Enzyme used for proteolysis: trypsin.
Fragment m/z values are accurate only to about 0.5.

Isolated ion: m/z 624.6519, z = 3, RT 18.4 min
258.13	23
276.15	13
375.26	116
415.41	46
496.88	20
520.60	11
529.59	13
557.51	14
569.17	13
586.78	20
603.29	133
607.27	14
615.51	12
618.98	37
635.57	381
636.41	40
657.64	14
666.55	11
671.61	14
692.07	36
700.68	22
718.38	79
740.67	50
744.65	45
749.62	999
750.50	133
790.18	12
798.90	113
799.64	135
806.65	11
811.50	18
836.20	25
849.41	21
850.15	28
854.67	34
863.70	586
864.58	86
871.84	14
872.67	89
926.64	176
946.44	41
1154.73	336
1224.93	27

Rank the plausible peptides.
1) LAAERGGRDLDDLDVEK (prob. 99%)

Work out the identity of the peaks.
m/z 258.13: y2-H2O
m/z 375.26: y3
m/z 496.88: y13+++
m/z 603.29: y5
m/z 618.98: parent-H2O+++
m/z 635.57: b12++
m/z 692.07: b13++
m/z 718.38: y6
m/z 744.65: y13++
m/z 749.62: b14++
m/z 798.90: b15++
m/z 811.50: b8
m/z 854.67: b16-H2O++
m/z 863.70: b16++
m/z 926.64: b9
m/z 946.44: y8
m/z 1154.73: b11